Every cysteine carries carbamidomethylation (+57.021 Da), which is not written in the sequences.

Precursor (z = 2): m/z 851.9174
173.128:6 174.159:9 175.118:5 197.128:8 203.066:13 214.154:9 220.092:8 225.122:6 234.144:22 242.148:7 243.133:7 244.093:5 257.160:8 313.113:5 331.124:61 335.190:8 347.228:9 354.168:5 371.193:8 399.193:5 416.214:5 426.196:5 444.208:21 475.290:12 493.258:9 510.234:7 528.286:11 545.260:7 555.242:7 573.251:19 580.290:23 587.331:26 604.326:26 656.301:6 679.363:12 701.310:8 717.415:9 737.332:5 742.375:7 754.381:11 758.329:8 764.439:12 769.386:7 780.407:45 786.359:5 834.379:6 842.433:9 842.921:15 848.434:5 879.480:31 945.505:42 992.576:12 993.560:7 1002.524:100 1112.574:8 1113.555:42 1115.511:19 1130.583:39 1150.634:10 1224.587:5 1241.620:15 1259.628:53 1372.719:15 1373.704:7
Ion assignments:
b2: 203.066
internal QL-CO: 214.154
internal LE-H2O: 225.122
y2: 234.144
internal QL: 242.148
internal LE: 243.133
internal DQ: 244.093
b3-H2O: 313.113
b3: 331.124
y3: 347.228
internal QLE: 371.193
y7-NH3++: 416.214
b4-H2O: 426.196
b4: 444.208
y4: 475.290
y9-NH3++: 493.258
b5-H2O: 555.242
b5: 573.251
y5: 604.326
b6: 701.310
y6: 717.415
y13-NH3++: 742.375
b7: 758.329
parent-H2O++: 842.921
y8: 945.505
y9: 1002.524
y10-H2O: 1112.574
y10-NH3: 1113.555
y10: 1130.583
y11-H2O: 1241.620
y11: 1259.628
y12: 1372.719
Possible identities:
1. SDQLEQGPMIEQLSK (firm)
Modifications: none | Mass error: -2.4 ppm | Share of listed intensity explained: 64% | Precursor neutral mass: 1701.820 Da | Residues the ladder does not order: S1-D2, P8-M9, S14-K15

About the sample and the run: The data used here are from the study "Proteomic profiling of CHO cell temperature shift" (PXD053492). Organism: Cricetulus griseus. Conditions of this sample: strain: CHO-K1 (monoclonal antibody producing); material: cells; medium: SFM-II; treatment: temperature shift to 31 °C. Cleaved with trypsin. Fragmentation by HCD; spectra measured on Orbitrap Eclipse.